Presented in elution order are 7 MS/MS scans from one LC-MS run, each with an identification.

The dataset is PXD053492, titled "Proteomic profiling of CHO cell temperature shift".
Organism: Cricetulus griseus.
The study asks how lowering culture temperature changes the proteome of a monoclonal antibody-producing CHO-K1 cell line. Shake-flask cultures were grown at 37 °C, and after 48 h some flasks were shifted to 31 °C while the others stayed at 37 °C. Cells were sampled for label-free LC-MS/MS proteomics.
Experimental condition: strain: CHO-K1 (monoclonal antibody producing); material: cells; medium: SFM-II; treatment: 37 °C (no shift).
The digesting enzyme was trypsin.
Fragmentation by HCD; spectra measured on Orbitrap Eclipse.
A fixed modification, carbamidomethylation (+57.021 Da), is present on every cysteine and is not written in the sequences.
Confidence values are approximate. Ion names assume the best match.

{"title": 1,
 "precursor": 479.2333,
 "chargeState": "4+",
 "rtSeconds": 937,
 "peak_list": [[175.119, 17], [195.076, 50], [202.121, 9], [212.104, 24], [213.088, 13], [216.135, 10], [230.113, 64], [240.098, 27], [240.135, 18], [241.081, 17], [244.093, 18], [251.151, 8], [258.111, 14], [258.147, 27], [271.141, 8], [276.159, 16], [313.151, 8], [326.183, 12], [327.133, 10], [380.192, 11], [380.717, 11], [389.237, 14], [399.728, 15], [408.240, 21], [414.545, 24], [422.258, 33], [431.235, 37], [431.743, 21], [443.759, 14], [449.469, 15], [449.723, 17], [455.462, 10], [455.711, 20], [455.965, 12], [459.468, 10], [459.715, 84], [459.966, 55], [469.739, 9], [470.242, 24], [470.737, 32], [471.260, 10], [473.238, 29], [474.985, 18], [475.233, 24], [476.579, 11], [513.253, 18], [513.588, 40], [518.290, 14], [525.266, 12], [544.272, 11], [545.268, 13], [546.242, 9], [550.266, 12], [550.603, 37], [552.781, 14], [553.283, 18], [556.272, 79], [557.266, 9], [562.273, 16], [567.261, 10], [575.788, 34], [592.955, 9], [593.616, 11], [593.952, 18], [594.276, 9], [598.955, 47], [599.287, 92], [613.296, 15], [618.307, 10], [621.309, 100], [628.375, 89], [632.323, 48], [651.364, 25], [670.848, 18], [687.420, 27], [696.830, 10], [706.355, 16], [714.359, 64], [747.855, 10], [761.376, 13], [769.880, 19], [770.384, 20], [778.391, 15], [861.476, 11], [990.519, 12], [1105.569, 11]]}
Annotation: 276.159: y2 +EK, 389.237: y3 +L, 518.290: y4 +E, 632.323: y5 +N, 380.717: y6++ +K, 861.476: y7 +T, 431.235: y7++, 990.519: y8 +E, 552.781: y9++ +N, 621.309: y10++ +H, 414.545: y10+++, 670.848: y11++ +V, 714.359: y12++ +S, 476.579: y12+++, 778.391: y13++ +Q, 562.273: y14+++ +E, 230.113: b2 +TQ, 258.147: y2-H2O, 544.272: y9-NH3++, 769.880: y13-NH3++, 212.104: b2-H2O, 213.088: b2-NH3, 202.121: a2, 474.985: p-NH3++++, 473.238: internal NETK, 475.233: p-NH3++++ M+1, 553.283: y9++ M+1, 770.384: y13-NH3++ M+1
Top hit: TQEQSVHNETKNELEK
Conf.: 99%
PTMs: none | Calculated mass: 1912.9126 Da

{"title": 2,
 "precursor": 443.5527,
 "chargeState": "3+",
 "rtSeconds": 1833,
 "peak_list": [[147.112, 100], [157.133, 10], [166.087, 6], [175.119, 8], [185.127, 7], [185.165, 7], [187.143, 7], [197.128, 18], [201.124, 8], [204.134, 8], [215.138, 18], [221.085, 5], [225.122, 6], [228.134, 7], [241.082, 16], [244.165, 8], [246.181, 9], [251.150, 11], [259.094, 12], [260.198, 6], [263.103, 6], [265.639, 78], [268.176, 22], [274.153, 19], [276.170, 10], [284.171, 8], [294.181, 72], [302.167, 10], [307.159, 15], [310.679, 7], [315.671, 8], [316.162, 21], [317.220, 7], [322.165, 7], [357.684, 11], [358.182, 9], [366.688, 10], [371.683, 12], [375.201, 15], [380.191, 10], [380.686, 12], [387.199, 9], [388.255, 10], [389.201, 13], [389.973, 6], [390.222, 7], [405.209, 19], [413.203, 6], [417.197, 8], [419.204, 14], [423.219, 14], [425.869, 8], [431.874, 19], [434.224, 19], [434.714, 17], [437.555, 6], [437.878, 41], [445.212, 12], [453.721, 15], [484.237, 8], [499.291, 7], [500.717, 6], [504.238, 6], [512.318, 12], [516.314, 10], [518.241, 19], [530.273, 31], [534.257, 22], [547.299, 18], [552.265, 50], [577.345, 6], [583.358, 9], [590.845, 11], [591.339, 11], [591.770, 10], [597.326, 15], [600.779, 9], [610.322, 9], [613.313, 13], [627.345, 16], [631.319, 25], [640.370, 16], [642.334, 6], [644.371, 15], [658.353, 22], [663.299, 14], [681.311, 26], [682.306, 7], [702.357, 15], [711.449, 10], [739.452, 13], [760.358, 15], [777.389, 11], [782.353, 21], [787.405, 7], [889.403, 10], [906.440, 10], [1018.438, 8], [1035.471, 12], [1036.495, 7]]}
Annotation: 147.112: y1 +K, 294.181: y2 +F, 423.219: y3 +E, 552.265: y4 +E, 681.311: y5 +E, 782.353: y6 +T, 600.779: y9++ +RFD, 547.299: b4, 274.153: b4++, 777.389: b6 +TE, 389.201: b6++, 906.440: b7 +E, 453.721: b7++, 1035.471: b8 +E, 518.241: b8++, 591.770: b9++ +F, 276.170: y2-H2O, 405.209: y3-H2O, 534.257: y4-H2O, 663.299: y5-H2O, 268.176: b2-NH3, 530.273: b4-NH3, 265.639: b4-NH3++, 631.319: b5-NH3, 315.671: b5-H2O++, 316.162: b5-NH3++, 760.358: b6-NH3, 380.191: b6-H2O++, 380.686: b6-NH3++, 889.403: b7-NH3, 445.212: b7-NH3++, 1018.438: b8-NH3, 437.555: p-H2O+++, 437.878: p-NH3+++, 241.082: internal EE-H2O, 259.094: internal EE, 263.103: internal FD, 419.204: internal RFD
Top hit: KRFDTEEEFK
Conf.: 99%
PTMs: none | Calculated mass: 1327.6408 Da

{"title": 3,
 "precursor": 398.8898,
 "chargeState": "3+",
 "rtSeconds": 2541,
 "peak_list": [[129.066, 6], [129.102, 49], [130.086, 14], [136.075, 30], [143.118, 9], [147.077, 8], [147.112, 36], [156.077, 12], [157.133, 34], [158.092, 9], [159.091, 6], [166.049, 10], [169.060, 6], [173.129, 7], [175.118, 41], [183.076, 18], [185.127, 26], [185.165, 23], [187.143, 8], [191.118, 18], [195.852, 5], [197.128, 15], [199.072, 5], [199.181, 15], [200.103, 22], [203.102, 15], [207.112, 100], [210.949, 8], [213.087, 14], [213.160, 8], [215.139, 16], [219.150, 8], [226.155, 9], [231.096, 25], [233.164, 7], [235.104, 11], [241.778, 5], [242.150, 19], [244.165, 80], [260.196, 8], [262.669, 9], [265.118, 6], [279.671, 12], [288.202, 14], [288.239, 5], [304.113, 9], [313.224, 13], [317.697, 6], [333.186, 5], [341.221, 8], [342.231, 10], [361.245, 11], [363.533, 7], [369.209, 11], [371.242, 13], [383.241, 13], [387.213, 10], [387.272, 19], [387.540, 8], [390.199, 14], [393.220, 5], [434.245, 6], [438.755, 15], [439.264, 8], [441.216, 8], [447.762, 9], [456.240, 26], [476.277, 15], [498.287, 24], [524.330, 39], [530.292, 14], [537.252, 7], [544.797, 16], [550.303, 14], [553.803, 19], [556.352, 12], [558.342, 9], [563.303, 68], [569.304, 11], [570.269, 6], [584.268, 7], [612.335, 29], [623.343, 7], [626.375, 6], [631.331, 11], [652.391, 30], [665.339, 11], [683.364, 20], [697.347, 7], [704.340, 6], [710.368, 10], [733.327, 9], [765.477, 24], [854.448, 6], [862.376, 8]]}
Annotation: 175.118: y1 +R, 288.202: y2 +L, 387.272: y3 +V, 524.330: y4 +H, 262.669: y4++, 652.391: y5 +Q, 765.477: y6 +L, 383.241: y6++, 447.762: y7++ +E, 498.287: y8++ +T, 200.103: b2 +AQ, 158.092: y1-NH3, 438.755: y7-H2O++, 553.803: y9-NH3++, 183.076: b2-NH3, 393.220: p-NH3+++
Top hit: AQTELQHVLR
Conf.: 99%
PTMs: none | Calculated mass: 1193.6517 Da

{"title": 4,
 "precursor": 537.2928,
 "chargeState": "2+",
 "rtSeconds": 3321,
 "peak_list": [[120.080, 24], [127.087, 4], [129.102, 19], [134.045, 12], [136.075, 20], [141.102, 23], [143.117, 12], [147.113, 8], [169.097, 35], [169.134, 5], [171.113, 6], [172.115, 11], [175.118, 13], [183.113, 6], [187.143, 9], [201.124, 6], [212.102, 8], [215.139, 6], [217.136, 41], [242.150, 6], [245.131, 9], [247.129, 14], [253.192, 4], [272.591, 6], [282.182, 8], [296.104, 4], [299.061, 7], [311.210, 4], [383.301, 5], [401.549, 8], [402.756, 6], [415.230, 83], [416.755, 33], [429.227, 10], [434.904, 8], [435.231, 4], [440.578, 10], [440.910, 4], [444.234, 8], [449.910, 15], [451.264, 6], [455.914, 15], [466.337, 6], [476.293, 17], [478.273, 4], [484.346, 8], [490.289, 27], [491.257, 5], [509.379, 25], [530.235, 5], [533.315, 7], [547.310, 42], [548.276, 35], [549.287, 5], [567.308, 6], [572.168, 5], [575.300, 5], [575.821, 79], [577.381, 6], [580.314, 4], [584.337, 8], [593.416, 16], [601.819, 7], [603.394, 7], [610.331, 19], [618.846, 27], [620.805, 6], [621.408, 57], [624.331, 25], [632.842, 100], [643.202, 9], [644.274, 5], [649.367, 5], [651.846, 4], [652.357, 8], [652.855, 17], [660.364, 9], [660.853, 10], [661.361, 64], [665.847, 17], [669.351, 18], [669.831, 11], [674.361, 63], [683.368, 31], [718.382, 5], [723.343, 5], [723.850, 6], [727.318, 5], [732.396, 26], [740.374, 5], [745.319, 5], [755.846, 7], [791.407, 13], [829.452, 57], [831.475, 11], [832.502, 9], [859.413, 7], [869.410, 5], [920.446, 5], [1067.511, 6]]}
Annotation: 175.118: y1 +R, 491.257: y4 +SQT, 548.276: y5 +G, 661.361: y6 +L, 732.396: y7 +A, 829.452: y8 +P, 415.230: y8++, 245.131: b2 +ML, 217.136: a2, 242.150: internal ALG, 282.182: internal LPA
Top hit: MLPALGSQTR
Conf.: 99%
PTMs: none | Calculated mass: 1072.5699 Da

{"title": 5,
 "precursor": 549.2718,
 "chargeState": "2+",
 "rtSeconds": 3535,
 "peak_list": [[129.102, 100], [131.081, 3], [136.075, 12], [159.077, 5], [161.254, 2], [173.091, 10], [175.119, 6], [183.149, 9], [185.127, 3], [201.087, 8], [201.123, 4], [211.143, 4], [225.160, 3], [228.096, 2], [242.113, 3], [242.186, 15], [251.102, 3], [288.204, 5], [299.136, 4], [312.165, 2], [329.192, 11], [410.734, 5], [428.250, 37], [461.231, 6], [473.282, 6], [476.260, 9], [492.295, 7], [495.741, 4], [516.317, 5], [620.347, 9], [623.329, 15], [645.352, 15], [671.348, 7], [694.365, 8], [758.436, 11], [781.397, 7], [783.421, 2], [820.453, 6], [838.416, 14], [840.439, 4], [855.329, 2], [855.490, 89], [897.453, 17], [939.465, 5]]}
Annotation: 175.119: y1 +R, 329.192: y3 +PG, 476.260: y4 +F, 623.329: y5 +F, 312.165: y5++, 694.365: y6 +A, 781.397: y7 +S, 838.416: y8 +G, 939.465: y9 +T, 159.077: b2 +AS, 461.231: y9-H2O++, 242.113: b3-H2O, 299.136: b4-H2O, 131.081: a2
Top hit: ASTGSAFFPGR
Conf.: 99%
PTMs: none | Calculated mass: 1096.5302 Da

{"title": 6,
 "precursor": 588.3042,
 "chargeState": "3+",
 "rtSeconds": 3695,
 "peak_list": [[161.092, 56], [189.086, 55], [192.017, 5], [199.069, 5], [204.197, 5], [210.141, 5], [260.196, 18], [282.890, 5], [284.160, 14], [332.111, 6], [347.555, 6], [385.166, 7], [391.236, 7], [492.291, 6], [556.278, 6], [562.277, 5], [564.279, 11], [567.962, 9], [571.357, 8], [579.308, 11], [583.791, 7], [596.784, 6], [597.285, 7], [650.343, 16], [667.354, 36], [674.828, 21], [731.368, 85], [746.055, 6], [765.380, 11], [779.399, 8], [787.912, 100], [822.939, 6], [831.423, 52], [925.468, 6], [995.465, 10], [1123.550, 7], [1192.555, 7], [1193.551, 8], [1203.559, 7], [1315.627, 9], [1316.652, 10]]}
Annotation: 260.196: y2 +LK, 391.236: y3 +M, 492.291: y4 +T, 579.308: y5 +S, 650.343: y6 +A, 765.380: y7 +D, 1192.555: y12, 596.784: y12++, 674.828: y13++ +R, 731.368: y14++ +L, 787.912: y15++ +I, 831.423: y16++ +S, 189.086: b2 +TS, 571.357: b5 +ILR, 779.399: y15-NH3++, 284.160: b3-H2O, 583.791: b12-H2O++, 161.092: a2, 332.111: internal SED, 597.285: y12++ M+1, 1193.551: y12 M+1
Top hit: TSILRPGGSEDASTMLK
Conf.: 99%
PTMs: none | Calculated mass: 1761.8931 Da

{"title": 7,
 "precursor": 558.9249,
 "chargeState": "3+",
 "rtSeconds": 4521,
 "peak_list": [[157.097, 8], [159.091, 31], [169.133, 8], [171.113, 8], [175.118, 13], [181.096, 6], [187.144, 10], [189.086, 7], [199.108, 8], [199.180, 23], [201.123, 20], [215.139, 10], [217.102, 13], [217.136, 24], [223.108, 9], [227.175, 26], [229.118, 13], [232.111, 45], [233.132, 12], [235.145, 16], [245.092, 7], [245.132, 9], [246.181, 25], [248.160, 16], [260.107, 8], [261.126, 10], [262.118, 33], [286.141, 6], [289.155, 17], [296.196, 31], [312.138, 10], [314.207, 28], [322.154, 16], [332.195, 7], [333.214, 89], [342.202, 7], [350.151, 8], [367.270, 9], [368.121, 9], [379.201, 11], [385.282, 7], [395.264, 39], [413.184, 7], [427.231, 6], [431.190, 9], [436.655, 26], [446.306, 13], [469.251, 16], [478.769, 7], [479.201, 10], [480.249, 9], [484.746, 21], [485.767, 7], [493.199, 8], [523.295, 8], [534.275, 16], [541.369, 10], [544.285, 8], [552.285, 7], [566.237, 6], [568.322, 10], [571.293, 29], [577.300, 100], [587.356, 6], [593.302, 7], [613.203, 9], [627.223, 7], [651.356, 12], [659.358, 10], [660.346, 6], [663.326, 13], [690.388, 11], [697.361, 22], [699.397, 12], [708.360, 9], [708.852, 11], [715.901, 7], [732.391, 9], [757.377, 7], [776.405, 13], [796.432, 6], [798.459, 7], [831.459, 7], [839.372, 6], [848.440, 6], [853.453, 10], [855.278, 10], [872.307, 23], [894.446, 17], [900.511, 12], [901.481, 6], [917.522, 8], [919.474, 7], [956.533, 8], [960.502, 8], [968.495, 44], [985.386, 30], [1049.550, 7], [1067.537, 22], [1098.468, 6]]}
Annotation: 248.160: y2 +TK, 379.201: y3 +M, 480.249: y4 +T, 577.300: y5 +P, 289.155: y5++, 690.388: y6 +I, 917.522: y8 +NL, 593.302: y10++ +HM, 260.107: b2 +CV, 627.223: b5 +DDH, 872.307: b7 +MN, 436.655: b7++, 985.386: b8 +L, 493.199: b8++, 1098.468: b9 +I, 181.096: y3-H2O++, 855.278: b7-NH3, 232.111: a2, 368.121: internal DDH
Top hit: CVDDHMNLIPTMTK
Conf.: 99%
PTMs: only the fixed ones | Calculated mass: 1673.7575 Da